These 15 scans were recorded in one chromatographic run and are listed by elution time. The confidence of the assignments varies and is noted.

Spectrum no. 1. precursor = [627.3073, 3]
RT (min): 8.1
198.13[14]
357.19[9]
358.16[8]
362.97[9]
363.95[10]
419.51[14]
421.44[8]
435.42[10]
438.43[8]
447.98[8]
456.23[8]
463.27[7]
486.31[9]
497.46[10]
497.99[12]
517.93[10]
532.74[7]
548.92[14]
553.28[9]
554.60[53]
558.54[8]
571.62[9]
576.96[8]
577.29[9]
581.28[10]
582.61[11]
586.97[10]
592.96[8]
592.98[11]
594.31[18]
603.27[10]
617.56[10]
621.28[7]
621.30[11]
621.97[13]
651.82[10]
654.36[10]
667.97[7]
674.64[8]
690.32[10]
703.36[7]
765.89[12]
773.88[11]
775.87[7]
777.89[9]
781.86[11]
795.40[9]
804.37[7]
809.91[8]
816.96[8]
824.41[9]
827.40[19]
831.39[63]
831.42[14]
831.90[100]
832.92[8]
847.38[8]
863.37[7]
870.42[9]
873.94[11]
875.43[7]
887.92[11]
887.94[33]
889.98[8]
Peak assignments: 594.31 [b10++]; 773.88 [b13++ +TEE]; 831.39 [b14++ +D]; 887.94 [b15++ +L]; 804.37 [y7-NH3]; 690.32 [y12-NH3++]; 654.36 [b6-H2O]; 456.23 [b8-NH3++]; 621.30 [parent-H2O+++]; 358.16 [internal-EDL]; 831.90 [b14++ 13C]
Peptide candidates:
1) VQQKSTQQMKTEEDLS - fairly high, 90%
PTMs: none
Mass error: +0.4 ppm
Matched intensity: 34%
Observed mass: 1878.900 Da

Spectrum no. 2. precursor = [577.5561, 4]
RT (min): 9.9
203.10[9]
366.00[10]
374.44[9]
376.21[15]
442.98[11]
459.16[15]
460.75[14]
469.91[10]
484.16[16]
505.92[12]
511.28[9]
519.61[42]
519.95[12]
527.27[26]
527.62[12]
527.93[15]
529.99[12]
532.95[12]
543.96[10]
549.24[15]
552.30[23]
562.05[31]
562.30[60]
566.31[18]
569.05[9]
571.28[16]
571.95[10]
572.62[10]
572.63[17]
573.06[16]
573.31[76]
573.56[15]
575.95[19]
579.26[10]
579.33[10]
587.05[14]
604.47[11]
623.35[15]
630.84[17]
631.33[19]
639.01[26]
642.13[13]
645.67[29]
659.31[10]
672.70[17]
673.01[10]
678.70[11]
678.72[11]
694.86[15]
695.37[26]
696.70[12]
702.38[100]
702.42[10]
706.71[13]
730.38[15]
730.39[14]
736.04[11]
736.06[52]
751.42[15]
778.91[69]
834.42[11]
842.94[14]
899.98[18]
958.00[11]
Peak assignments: 566.31 [y10++]; 630.84 [y11++ +E]; 694.86 [y12++ +Q]; 730.38 [y13++ +A]; 778.91 [y14++ +P]; 519.61 [y14+++]; 842.94 [y15++ +Q]; 645.67 [y17+++ +HI]; 678.70 [y18+++ +V]; 702.38 [y19+++ +A]; 736.06 [y20+++ +T]; 552.30 [y20++++]; 203.10 [b2 +TT]; 623.35 [b6]; 751.42 [b7 +Q]; 376.21 [b7++]; 511.28 [b14+++]; 834.42 [y15-NH3++]; 573.06 [parent-H2O++++]; 573.31 [parent-NH3++++]; 573.56 [parent-NH3++++ 13C]; 695.37 [y12++ 13C]
Peptide candidates:
1) TTAVHIQPAQEQARKEAEKTA - high, 99%
PTMs: none
Mass error: -1.1 ppm
Matched intensity: 50%
Observed mass: 2306.195 Da

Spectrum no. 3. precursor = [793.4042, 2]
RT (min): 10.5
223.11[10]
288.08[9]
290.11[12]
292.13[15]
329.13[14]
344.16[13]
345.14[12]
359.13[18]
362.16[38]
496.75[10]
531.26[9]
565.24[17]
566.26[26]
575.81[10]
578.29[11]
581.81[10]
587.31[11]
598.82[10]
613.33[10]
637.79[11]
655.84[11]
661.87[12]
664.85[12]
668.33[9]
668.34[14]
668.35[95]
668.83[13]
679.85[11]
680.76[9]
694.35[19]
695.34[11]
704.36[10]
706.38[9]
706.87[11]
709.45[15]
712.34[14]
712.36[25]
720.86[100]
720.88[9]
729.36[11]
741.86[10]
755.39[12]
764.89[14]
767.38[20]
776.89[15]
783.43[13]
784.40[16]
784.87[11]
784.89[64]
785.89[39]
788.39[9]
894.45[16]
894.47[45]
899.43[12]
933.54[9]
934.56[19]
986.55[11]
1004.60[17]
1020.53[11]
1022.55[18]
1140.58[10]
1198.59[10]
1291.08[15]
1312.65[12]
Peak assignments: 362.16 [y3 +SQQ]; 566.26 [y5 +GF]; 694.35 [y6 +K]; 894.47 [y8 +SL]; 1022.55 [y9 +K]; 575.81 [y10++ +Q]; 668.35 [y12++ +GQ]; 1020.53 [b9]; 344.16 [y3-H2O]; 345.14 [y3-NH3]; 290.11 [b3-H2O]; 223.11 [a2]; 784.40 [parent-H2O++]; 784.89 [parent-NH3++]; 292.13 [internal-GFS]
Peptide candidates:
1) SYGQQKSLKGFSQQ - high, 99%
PTMs: none
Mass error: +2.7 ppm
Matched intensity: 36%
Observed mass: 1584.794 Da

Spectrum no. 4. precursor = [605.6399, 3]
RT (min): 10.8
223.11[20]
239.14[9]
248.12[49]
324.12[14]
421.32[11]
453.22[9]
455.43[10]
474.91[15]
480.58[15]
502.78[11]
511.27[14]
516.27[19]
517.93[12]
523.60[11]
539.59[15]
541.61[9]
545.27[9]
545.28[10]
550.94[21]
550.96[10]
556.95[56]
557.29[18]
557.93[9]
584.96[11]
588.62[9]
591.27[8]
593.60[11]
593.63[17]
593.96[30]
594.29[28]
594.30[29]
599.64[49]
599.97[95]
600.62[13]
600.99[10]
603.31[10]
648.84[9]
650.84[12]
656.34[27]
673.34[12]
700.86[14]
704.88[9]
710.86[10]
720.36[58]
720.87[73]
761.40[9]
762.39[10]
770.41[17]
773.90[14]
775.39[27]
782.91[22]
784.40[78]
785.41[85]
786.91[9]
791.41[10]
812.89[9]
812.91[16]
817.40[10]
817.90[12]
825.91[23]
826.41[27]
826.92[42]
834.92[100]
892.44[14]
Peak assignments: 248.12 [y2 +TQ]; 591.27 [y5 +SQQ]; 782.91 [y14++]; 892.44 [b8]; 656.34 [b12++]; 720.36 [b13++ +Q]; 784.40 [b14++ +Q]; 834.92 [b15++ +T]; 453.22 [y8-H2O++]; 773.90 [y14-H2O++]; 775.39 [b14-H2O++]; 825.91 [b15-H2O++]; 826.41 [b15-NH3++]; 223.11 [a2]; 599.64 [parent-H2O+++]; 599.97 [parent-NH3+++]; 720.87 [b13++ 13C]; 826.92 [b15-NH3++ 13C]
Peptide candidates:
1) SYGQQKSLKGFSQQTQ - fairly high, 90%
PTMs: none
Mass error: +1.1 ppm
Matched intensity: 51%
Observed mass: 1813.898 Da

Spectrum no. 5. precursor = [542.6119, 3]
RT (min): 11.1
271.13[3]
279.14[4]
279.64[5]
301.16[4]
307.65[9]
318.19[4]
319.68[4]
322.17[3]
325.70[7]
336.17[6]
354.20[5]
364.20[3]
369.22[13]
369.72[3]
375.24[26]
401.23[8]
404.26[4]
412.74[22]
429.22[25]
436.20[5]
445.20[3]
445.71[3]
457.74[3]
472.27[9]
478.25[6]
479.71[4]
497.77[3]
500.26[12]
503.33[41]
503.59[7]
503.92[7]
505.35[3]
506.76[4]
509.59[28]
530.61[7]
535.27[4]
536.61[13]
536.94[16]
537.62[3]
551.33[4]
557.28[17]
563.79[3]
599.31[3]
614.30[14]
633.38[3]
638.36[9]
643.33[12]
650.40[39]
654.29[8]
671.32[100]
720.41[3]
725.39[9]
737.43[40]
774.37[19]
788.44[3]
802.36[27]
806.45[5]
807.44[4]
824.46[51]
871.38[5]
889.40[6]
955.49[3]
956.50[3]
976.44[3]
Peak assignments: 375.24 [y3 +TRV]; 503.33 [y4 +K]; 650.40 [y5 +F]; 325.70 [y5++]; 737.43 [y6 +S]; 369.22 [y6++]; 824.46 [y7 +S]; 412.74 [y7++]; 955.49 [y8 +M]; 478.25 [y8++]; 506.76 [y9++ +G]; 535.27 [y10++ +G]; 563.79 [y11++ +G]; 599.31 [y12++ +A]; 301.16 [b3 +RGS]; 429.22 [b4 +Q]; 500.26 [b5 +A]; 557.28 [b6 +G]; 279.14 [b6++]; 614.30 [b7 +G]; 307.65 [b7++]; 671.32 [b8 +G]; 336.17 [b8++]; 802.36 [b9 +M]; 889.40 [b10 +S]; 445.20 [b10++]; 976.44 [b11 +S]; 633.38 [y5-NH3]; 720.41 [y6-NH3]; 806.45 [y7-H2O]; 807.44 [y7-NH3]; 654.29 [b8-NH3]; 871.38 [b10-H2O]; 436.20 [b10-H2O++]; 479.71 [b11-H2O++]; 401.23 [a4]; 472.27 [a5]; 643.33 [a8]; 774.37 [a9]; 536.61 [parent-H2O+++]; 536.94 [parent-NH3+++]; 445.71 [b10++ 13C]; 956.50 [y8 13C]
Peptide candidates:
1) RGSQAGGGMSSFKTRV - high, 99%
PTMs: none
Mass error: +2.1 ppm
Matched intensity: 84%
Observed mass: 1624.814 Da

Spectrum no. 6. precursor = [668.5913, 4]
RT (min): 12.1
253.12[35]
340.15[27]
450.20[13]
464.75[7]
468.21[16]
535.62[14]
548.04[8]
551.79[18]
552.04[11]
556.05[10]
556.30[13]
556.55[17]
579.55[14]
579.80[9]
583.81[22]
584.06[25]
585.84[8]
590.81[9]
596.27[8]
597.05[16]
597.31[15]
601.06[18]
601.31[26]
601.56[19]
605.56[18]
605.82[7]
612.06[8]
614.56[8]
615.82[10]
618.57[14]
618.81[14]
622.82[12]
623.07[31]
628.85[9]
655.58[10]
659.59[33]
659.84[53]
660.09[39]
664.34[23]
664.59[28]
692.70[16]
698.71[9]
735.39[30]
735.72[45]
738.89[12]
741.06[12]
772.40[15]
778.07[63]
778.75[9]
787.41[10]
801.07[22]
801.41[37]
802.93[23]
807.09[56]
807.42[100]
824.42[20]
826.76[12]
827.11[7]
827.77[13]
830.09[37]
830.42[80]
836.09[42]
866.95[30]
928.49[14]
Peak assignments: 253.12 [y2 +SF]; 340.15 [y3 +S]; 468.21 [y4 +Q]; 596.27 [y5 +Q]; 928.49 [b9]; 464.75 [b9++]; 628.85 [b12++ +LKS]; 738.89 [b14++ +YG]; 802.93 [b15++ +Q]; 535.62 [b15+++]; 866.95 [b16++ +Q]; 692.70 [b19+++ +KSQ]; 735.39 [b20+++ +Q]; 778.07 [b21+++ +Q]; 807.09 [b22+++ +S]; 836.09 [b23+++ +S]; 450.20 [y4-H2O]; 664.34 [parent-NH3++++]; 664.59 [parent-NH3++++ 13C]; 735.72 [b20+++ 13C]; 807.42 [b22+++ 13C]
Peptide candidates:
1) SQLKSQGAQLKSYGQQKSQQQSSF - fairly high, 90%
PTMs: none
Mass error: -0.0 ppm
Matched intensity: 43%
Observed mass: 2670.336 Da

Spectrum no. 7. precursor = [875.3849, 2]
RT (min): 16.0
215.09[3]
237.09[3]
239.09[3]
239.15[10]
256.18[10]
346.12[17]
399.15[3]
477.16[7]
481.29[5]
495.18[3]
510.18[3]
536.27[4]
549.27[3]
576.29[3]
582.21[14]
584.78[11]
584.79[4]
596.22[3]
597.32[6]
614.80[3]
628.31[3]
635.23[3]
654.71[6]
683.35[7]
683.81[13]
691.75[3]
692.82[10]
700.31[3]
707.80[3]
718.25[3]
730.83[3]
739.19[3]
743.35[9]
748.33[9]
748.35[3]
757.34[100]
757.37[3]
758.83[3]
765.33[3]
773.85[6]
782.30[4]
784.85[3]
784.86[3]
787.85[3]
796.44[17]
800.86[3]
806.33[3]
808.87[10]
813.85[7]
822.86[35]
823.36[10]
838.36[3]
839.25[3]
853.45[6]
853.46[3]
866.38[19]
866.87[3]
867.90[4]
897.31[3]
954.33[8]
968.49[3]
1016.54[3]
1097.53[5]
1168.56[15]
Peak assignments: 237.09 [y2 +MS]; 495.18 [y4 +EE]; 582.21 [y5 +S]; 782.30 [y7 +EA]; 897.31 [y8 +D]; 954.33 [y9 +G]; 256.18 [b2 +VR]; 481.29 [b4 +PQ]; 683.35 [b6 +DS]; 796.44 [b7 +I]; 853.45 [b8 +G]; 968.49 [b9 +D]; 1097.53 [b10 +E]; 549.27 [b10++]; 1168.56 [b11 +A]; 584.78 [b11++]; 628.31 [b12++ +S]; 692.82 [b13++ +E]; 757.34 [b14++ +E]; 822.86 [b15++ +M]; 477.16 [y4-H2O]; 635.23 [y6-H2O]; 239.15 [b2-NH3]; 683.81 [b13-H2O++]; 748.33 [b14-H2O++]; 813.85 [b15-H2O++]; 866.38 [parent-H2O++]; 866.87 [parent-NH3++]; 346.12 [internal-SEE]
Peptide candidates:
1) VRPQDSIGDEASEEMS - high, 99%
PTMs: none
Mass error: +1.7 ppm
Matched intensity: 73%
Observed mass: 1748.755 Da

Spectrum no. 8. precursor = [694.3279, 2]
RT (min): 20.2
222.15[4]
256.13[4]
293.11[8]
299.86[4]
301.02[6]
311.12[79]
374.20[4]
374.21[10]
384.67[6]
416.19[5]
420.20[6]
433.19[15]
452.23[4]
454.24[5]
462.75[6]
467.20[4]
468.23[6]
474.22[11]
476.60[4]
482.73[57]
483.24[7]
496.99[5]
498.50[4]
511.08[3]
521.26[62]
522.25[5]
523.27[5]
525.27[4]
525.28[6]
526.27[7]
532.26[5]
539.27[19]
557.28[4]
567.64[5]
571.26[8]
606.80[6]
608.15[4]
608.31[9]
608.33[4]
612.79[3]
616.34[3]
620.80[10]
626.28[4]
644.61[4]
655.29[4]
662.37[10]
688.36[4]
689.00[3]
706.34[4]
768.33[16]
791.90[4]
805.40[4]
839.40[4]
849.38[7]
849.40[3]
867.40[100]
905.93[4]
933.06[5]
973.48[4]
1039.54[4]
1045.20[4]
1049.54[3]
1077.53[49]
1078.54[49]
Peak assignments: 311.12 [y2 +YE]; 521.26 [y4 +PI]; 768.33 [b8]; 384.67 [b8++]; 867.40 [b9 +V]; 482.73 [b10++ +P]; 1077.53 [b11 +I]; 539.27 [b11++]; 620.80 [b12++ +Y]; 293.11 [y2-H2O]; 849.38 [b9-H2O]; 474.22 [b10-NH3++]; 839.40 [a9]; 1049.54 [a11]; 374.21 [internal-PIY]; 452.23 [internal-VTHN]; 1078.54 [b11 13C]
Peptide candidates:
1) SGDGVTHNVPIYE - fairly high, 90%
PTMs: none
Mass error: -0.2 ppm
Matched intensity: 68%
Observed mass: 1386.641 Da

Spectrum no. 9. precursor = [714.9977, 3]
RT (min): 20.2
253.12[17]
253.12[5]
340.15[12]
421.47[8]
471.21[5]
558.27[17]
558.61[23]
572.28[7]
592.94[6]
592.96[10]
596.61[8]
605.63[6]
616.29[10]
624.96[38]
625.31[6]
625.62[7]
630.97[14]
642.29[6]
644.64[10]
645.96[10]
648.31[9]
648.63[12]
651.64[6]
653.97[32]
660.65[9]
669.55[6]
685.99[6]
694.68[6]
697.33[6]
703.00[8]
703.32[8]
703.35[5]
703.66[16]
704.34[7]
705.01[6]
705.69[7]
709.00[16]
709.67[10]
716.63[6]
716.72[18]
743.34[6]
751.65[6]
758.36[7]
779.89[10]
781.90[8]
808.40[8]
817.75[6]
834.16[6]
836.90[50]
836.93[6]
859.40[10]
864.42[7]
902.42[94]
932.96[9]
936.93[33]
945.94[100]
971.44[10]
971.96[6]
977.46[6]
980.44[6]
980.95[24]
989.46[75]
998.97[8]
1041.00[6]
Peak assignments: 253.12 [y2 +SF]; 340.15 [y3 +S]; 859.40 [y17++]; 685.99 [y21+++]; 743.34 [b8]; 779.89 [b16++]; 808.40 [b17++ +G]; 836.90 [b18++ +G]; 902.42 [b19++ +M]; 945.94 [b20++ +S]; 989.46 [b21++ +S]; 936.93 [b20-H2O++]; 980.44 [b21-H2O++]; 980.95 [b21-NH3++]; 709.00 [parent-H2O+++]
Peptide candidates:
1) SSGGHFGLKMRGSQAGGGMSSF - fairly high, 90%
PTMs: none
Mass error: -1.0 ppm
Matched intensity: 50%
Observed mass: 2141.971 Da

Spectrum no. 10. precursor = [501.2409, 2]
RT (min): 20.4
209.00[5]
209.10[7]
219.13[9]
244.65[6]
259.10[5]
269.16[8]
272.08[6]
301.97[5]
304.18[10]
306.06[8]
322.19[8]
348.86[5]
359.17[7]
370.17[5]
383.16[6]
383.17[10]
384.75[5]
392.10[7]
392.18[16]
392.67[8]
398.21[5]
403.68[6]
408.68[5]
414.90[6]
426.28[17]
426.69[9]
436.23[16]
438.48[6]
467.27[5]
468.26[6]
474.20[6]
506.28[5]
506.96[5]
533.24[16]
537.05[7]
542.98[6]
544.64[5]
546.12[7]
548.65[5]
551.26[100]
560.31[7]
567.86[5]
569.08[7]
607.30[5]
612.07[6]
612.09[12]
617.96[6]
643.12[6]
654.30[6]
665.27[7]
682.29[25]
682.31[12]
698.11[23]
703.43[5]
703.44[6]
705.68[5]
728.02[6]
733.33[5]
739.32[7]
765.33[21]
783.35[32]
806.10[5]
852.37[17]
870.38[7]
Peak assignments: 209.10 [b2 +HA]; 322.19 [b3 +L]; 436.23 [b4 +N]; 551.26 [b5 +D]; 682.29 [b6 +M]; 783.35 [b7 +T]; 392.18 [b7++]; 870.38 [b8 +S]; 304.18 [b3-H2O]; 533.24 [b5-H2O]; 665.27 [b6-NH3]; 765.33 [b7-H2O]; 383.17 [b7-H2O++]; 852.37 [b8-H2O]; 426.69 [b8-H2O++]; 654.30 [a6]; 474.20 [internal-LNDM]
Peptide candidates:
1) HALNDMTSI - high, 99%
PTMs: none
Mass error: +2.5 ppm
Matched intensity: 49%
Observed mass: 1000.467 Da

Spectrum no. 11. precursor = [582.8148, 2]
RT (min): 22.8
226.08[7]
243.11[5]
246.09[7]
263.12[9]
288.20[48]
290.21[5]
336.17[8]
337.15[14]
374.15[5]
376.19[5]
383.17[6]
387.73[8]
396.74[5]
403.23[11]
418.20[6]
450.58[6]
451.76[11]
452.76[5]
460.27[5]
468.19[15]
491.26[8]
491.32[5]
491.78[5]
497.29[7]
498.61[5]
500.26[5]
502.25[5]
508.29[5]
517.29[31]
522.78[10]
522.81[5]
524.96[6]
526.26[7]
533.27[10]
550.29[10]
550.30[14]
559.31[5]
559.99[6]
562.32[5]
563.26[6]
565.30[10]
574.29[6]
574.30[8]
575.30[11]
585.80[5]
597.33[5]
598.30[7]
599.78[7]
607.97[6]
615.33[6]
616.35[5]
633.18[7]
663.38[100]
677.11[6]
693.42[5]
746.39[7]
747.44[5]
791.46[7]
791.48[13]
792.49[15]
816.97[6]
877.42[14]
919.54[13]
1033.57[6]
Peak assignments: 288.20 [y2 +LR]; 403.23 [y3 +D]; 550.30 [y4 +F]; 663.38 [y5 +L]; 791.48 [y6 +K]; 919.54 [y7 +Q]; 460.27 [y7++]; 1033.57 [y8 +N]; 517.29 [y8++]; 246.09 [b2 +MN]; 374.15 [b3 +Q]; 502.25 [b4 +K]; 615.33 [b5 +L]; 877.42 [b7 +FD]; 533.27 [y4-NH3]; 387.73 [y6-NH3++]; 451.76 [y7-NH3++]; 508.29 [y8-H2O++]; 243.11 [b4-NH3++]; 597.33 [b5-H2O]; 598.30 [b5-NH3]; 574.30 [parent-NH3++]; 376.19 [internal-LFD]
Peptide candidates:
1) MNQKLFDLR - high, 99%
PTMs: none
Mass error: +2.5 ppm
Matched intensity: 54%
Observed mass: 1163.615 Da

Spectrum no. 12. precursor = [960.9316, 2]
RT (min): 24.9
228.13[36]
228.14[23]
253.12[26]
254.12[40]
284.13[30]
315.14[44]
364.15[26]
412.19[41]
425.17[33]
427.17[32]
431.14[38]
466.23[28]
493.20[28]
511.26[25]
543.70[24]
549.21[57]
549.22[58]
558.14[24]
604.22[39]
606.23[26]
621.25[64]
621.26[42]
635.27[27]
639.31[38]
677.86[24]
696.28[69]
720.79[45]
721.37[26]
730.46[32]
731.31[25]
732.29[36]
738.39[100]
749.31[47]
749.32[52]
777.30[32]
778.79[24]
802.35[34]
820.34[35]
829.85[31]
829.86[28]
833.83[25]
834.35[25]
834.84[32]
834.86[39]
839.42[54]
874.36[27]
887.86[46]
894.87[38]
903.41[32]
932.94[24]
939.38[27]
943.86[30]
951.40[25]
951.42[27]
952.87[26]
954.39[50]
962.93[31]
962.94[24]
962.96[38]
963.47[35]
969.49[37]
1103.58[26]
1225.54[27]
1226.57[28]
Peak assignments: 549.21 [y5]; 696.28 [y6 +F]; 228.13 [b2 +NI]; 511.26 [b5 +PGE]; 639.31 [b6 +Q]; 738.39 [b7 +V]; 839.42 [b8 +T]; 431.14 [y4-NH3]
Peptide candidates:
1) NIPGEQVTEEQFTDEQG - fairly high, 90%
PTMs: none
Mass error: +5.3 ppm
Matched intensity: 18%
Observed mass: 1919.849 Da

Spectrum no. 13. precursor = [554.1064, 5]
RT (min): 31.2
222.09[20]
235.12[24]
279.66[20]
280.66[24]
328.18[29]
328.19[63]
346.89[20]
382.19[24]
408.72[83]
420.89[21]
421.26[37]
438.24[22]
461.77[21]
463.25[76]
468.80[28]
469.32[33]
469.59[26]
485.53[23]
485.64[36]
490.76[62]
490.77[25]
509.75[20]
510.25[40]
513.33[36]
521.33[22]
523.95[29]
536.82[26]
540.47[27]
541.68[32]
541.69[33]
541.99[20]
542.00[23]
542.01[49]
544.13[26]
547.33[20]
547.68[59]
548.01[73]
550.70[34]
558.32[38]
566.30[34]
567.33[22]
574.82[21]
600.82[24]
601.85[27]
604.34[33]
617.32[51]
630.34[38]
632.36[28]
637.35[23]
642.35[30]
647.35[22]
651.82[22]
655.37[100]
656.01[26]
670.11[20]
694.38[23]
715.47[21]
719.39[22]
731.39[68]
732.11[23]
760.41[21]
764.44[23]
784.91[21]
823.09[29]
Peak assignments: 421.26 [y3 +FVR]; 558.32 [y4 +H]; 279.66 [y4++]; 655.37 [y5 +P]; 328.19 [y5++]; 490.76 [y8++ +STH]; 760.41 [y19+++]; 731.39 [b6]; 438.24 [y7-H2O++]; 550.70 [parent-NH3^5]; 382.19 [internal-PHF]
Peptide candidates:
1) ALFRENLNKLMTNLKSTHPHFVR - fairly high, 90%
PTMs: none
Mass error: +1.6 ppm
Matched intensity: 23%
Observed mass: 2765.496 Da

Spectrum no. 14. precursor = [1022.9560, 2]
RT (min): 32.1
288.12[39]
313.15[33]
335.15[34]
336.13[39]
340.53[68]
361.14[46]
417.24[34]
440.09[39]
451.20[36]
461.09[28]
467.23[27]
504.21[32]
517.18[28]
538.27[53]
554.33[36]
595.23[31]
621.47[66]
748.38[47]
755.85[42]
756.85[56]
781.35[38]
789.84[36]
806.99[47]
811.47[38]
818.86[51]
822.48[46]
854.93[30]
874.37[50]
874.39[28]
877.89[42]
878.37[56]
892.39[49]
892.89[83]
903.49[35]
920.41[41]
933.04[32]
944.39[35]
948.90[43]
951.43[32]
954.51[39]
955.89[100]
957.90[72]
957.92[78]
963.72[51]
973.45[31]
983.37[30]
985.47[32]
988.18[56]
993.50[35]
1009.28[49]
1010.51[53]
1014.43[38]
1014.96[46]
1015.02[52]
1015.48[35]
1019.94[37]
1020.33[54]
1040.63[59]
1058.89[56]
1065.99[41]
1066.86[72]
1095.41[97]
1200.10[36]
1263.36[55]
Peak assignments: 467.23 [y4]; 944.39 [y9]; 504.21 [b5]; 973.45 [b9]; 789.84 [b15++]; 948.90 [b18-NH3++]; 1014.43 [parent-NH3++]
Peptide candidates:
1) [Gln->pyro-Glu]-QYGATKGHFQSSSSEGFML - low, 60%
Observed mass: 2043.897 Da

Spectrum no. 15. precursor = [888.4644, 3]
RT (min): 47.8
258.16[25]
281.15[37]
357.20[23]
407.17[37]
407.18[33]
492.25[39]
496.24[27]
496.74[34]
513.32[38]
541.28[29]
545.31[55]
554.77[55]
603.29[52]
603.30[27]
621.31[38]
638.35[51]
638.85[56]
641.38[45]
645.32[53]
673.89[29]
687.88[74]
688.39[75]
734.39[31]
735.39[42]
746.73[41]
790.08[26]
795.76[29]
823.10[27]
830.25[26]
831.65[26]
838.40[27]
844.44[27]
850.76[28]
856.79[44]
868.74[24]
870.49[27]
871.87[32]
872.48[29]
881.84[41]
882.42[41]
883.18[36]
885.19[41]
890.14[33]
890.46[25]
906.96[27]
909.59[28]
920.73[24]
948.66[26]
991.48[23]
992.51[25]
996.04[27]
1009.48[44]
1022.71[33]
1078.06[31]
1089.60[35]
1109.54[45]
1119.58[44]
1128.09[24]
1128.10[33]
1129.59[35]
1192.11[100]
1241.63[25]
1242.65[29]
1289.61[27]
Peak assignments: 281.15 [y2 +VY]; 1289.61 [y10]; 645.32 [y10++]; 795.76 [y19+++]; 407.17 [b3 +MFQ]; 621.31 [b5 +TL]; 734.39 [b6 +I]; 1089.60 [b9 +QKV]; 545.31 [b9++]; 638.35 [b10++ +W]; 687.88 [b11++ +V]; 996.04 [b16++]; 1128.09 [b18++ +YT]; 1192.11 [b19++ +Q]; 1241.63 [b20++ +V]; 492.25 [y4-H2O]; 603.29 [b5-H2O]; 844.44 [b7-H2O]; 1119.58 [b18-NH3++]
Peptide candidates:
1) MFQTLIQKVWVPMKPYYTQVY - high, 99%
PTMs: none
Mass error: +0.8 ppm
Matched intensity: 35%
Observed mass: 2662.371 Da

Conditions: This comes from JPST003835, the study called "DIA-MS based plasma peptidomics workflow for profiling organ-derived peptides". Material from Mus musculus was analysed. Experimental condition: material: muscle; extract: endogenous peptide extract. Digestion: none; peptides measured without protease treatment. For these measurements the instrument was timsTOF HT.